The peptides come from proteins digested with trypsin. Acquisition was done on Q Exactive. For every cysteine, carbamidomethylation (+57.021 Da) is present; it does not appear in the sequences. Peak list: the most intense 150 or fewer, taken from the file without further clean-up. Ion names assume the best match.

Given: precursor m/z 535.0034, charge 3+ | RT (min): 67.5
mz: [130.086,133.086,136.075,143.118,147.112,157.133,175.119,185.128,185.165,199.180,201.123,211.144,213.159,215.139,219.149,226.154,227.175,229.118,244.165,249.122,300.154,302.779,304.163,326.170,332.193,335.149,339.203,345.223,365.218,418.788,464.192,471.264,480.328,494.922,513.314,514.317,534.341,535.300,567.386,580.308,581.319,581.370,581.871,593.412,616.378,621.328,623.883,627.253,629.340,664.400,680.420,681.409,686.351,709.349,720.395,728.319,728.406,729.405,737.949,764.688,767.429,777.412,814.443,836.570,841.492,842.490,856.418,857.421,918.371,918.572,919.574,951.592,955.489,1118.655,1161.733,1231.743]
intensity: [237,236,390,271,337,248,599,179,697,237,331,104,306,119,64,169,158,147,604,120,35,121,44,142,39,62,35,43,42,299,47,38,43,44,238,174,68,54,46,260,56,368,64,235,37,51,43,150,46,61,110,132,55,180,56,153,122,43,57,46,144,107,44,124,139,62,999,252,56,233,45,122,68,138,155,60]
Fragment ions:
- 147.112: y(1) +K
- 244.165: y(2) +P
- 567.386: y(5) +PLL
- 836.570: y(7) +IR
- 418.788: y(7)^2
- 951.592: y(8) +D
- 1161.733: y(10) +PL
- 581.370: y(10)^2
- 681.409: y(12)^2 +AE
- 737.949: y(13)^2 +L
- 767.429: b(7)
- 623.883: b(11)^2
- 680.420: b(12)^2 +L
- 130.086: y(1)-17
- 226.154: y(2)-18
- 326.170: PLD internal
- 480.328: IRPL internal
- 581.871: y(10)^2+i
Call: KLAEPLDIRPLLPK
Posterior probability: 99%
Could also be: none
Calculated mass: 1601.9869 Da
Explained intensity: 26%
Bonds covered: 9 of 13
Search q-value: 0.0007
Neutral mass: 1601.988 Da
Order not shown by the fragments: A3-E4, P5-L6, I8-R9, P10-L11